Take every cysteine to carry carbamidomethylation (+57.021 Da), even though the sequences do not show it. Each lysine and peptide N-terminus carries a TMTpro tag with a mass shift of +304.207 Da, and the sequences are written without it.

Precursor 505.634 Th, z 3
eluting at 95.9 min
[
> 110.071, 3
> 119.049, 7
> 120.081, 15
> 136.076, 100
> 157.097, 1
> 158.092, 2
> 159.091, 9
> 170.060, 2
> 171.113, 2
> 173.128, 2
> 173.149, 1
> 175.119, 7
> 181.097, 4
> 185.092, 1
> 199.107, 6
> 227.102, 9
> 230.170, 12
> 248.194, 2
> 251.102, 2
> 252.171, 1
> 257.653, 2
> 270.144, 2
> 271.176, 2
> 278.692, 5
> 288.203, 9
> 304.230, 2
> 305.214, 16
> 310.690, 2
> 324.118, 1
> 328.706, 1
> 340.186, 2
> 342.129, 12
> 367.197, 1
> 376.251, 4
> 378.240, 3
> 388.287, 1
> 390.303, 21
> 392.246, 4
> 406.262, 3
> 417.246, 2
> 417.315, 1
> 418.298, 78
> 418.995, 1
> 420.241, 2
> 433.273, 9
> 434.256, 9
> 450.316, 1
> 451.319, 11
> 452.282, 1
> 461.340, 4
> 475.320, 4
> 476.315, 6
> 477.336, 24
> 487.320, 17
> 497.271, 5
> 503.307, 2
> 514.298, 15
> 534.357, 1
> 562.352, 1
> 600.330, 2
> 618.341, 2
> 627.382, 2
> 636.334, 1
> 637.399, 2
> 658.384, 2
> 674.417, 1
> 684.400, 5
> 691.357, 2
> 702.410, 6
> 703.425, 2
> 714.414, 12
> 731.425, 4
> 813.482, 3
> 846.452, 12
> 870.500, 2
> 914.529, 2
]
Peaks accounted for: 305.214 intact tag, 514.298 y4, 714.414 y6, 288.203 y2, 433.273 b2, 175.119 y1, 476.315 a3, 702.410 b5, 684.400 b5-H2O, 497.271 y4-NH3, 376.251 b1, 813.482 y7, 627.382 y5, 870.500 b7-H2O, 257.653 y4(2+), 914.529 y8, 158.092 y1-NH3, 271.176 y2-NH3, 417.246 y3, 674.417 a5
Ranking:
#1 AGAPTVSLPELR, probability 99%
Chemical formula: C61[13C]7H116N16[15N]2O20
Monoisotopic mass: 1513.8789 Da
Protein: Thiosulfate:glutathione sulfurtransferase (TSTD1, Q8NFU3)
Position in protein: 2-13
Precursor neutral mass: 1513.880 Da
Residues the ladder does not order: A3-P4

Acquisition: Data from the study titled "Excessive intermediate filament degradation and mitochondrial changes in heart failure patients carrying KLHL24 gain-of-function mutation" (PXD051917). Species sampled: Homo sapiens. Enzyme: trypsin. Fragment spectra were generated by HCD and measured on Orbitrap Exploris 480.